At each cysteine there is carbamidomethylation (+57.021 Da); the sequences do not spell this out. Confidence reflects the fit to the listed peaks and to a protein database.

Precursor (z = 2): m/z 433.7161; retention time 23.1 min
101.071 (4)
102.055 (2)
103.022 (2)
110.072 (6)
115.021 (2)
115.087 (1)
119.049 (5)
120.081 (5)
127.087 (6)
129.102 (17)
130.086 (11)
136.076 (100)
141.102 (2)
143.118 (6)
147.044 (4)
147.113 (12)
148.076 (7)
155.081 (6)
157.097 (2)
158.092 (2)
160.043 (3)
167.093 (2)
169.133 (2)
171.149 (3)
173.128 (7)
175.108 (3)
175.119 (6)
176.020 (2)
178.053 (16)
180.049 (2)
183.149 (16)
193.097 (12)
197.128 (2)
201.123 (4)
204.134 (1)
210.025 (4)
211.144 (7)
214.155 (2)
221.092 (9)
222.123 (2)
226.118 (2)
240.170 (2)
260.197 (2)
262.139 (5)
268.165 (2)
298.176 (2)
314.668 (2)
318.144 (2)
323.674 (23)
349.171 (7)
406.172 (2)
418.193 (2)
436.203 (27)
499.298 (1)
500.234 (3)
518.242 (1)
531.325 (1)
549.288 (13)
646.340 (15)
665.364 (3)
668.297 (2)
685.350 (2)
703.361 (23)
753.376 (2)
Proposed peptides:
  YGPLSSDK (confidence 99%)
Modifications: none; Calculated mass: 865.4181 Da; Explained intensity: 74%; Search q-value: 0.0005; Observed mass: 865.418 Da; Residues the ladder does not order: none
Assignments: 127.09 = int(GP-CO), 129.10 = y1-H2O, 130.09 = y1-NH3, 136.08 = Imm-Y, 147.11 = y1, 155.08 = int(GP), 173.13 = int(LS-CO), 183.15 = int(PL-CO), 193.10 = a2, 201.12 = int(LS), 211.14 = int(PL), 221.09 = b2, 262.14 = y2, 268.17 = int(GPL), 298.18 = int(PLS), 314.67 = y6-H2O(2+), 318.14 = b3, 323.67 = y6(2+), 349.17 = y3, 418.19 = y4-H2O, 436.20 = y4, 500.23 = int(PLSSD), 549.29 = y5, 646.34 = y6, 685.35 = y7-H2O, 703.36 = y7

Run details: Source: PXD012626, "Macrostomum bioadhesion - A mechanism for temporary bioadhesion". The biological material was derived from Macrostomum lignano. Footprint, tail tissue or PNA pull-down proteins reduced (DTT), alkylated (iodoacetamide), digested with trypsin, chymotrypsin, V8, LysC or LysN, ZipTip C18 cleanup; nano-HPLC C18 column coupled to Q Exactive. Conditions of this sample: strain: DV1; material: adhesive footprints. Peptides were produced with trypsin as the protease. These are HCD spectra acquired on Q Exactive.